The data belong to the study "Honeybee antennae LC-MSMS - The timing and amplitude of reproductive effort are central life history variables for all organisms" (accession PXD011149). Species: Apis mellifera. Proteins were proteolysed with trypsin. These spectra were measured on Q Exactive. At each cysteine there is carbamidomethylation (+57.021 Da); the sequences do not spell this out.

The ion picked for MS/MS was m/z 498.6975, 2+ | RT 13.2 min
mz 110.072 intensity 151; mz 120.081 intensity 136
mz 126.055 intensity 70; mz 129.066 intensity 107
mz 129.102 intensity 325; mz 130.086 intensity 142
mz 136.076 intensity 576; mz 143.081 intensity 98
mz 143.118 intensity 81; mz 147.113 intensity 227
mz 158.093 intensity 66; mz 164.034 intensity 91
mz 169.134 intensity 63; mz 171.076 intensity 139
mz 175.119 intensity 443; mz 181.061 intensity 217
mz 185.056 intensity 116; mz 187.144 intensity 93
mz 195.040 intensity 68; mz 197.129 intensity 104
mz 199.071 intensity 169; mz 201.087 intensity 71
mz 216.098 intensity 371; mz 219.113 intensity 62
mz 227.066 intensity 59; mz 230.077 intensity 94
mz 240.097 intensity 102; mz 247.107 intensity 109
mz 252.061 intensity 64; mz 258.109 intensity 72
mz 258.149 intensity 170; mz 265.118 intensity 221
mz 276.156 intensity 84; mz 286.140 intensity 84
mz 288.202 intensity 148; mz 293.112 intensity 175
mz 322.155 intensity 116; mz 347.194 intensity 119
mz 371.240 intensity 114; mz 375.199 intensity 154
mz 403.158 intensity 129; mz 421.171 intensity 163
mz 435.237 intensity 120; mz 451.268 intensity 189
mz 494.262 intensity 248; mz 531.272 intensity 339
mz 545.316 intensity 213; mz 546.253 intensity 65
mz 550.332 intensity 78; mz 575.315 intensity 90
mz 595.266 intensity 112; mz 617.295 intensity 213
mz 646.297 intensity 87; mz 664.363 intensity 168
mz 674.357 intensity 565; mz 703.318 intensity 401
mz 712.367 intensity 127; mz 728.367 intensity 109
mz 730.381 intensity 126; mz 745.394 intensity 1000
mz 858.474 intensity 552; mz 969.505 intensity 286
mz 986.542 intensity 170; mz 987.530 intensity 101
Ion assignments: 175.119 y1; 322.155 y2; 435.237 y3; 595.266 y4; 230.077 b2; 158.093 y1-NH3; 371.240 y3-CH4SO; 531.272 y4-CH4SO; 646.297 y5-CH4SO; 703.318 y6-CH4SO
Ranking:
1. DNGDCLM[Oxidation]R (confidence 90%)
PTMs: oxidation on M7
Monoisotopic mass: 995.3801 Da
Precursor mass error: +0.4 ppm
Share of listed intensity explained: 16%
Bond coverage: 5 of 7
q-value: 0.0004
Measured neutral mass: 995.380 Da
Order not shown by the fragments: D1-N2, G3-D4
Further peaks fit a co-eluting peptide: SQYEQLAEQNRK (3+, m/z 498.58): 147.113 y1; 216.098 b2; 545.316 y4; 674.357 y5; 745.394 y6; 858.474 y7; 986.542 y8